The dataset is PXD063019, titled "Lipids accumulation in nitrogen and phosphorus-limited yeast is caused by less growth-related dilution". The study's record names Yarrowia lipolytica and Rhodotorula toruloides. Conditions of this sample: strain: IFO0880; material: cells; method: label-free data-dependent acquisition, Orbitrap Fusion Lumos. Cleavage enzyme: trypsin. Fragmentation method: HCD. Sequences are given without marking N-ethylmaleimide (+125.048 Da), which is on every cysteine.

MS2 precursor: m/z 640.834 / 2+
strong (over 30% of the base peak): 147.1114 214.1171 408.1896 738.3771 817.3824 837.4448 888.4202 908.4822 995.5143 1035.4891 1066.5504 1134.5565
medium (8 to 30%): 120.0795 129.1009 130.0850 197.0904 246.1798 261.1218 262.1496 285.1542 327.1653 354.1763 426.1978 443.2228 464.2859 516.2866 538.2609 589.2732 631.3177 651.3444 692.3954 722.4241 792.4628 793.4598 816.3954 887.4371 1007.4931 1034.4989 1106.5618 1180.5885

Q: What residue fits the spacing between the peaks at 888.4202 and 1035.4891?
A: A gap of 147.0689 fits phenylalanine (F), residue mass 147.0684.

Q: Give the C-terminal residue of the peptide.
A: Lysine, written K.

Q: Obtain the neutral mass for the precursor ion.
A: Using (m/z − 1.00728) × 2, the mass is 1279.653 Da.

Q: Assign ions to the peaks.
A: 147.1114: y(1) +K, 246.1798: y(2) +V, 464.2859: y(4) +AF, 692.3954: y(6) +LD, 589.2732: b(5), 817.3824: b(7) +LD, 888.4202: b(8) +A, 1035.4891: b(9) +F, 1134.5565: b(10) +V, 129.1009: y(1)-18, 130.0850: y(1)-17, 1007.4931: a(9), 1106.5618: a(10), 120.0795: imm. F

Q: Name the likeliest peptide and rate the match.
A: RYPGN(+0.98)LDAFVK
Estimated confidence: probable

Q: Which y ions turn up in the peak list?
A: y1, y2, y4 and y6.

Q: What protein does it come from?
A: Elongation factor 3 (Rt10032_c08g3424, A0A511KGA9, Rhodotorula toruloides), residues 653 to 663; the same sequence is also encoded elsewhere (other genes: 2).

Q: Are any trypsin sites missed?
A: The chain stayed uncut after R1, which makes 1.

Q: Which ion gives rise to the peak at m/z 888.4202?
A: The ion observed at m/z 888.4202 is b(8). It represents the first 8 residues (RYPGNLDA), charge 1+.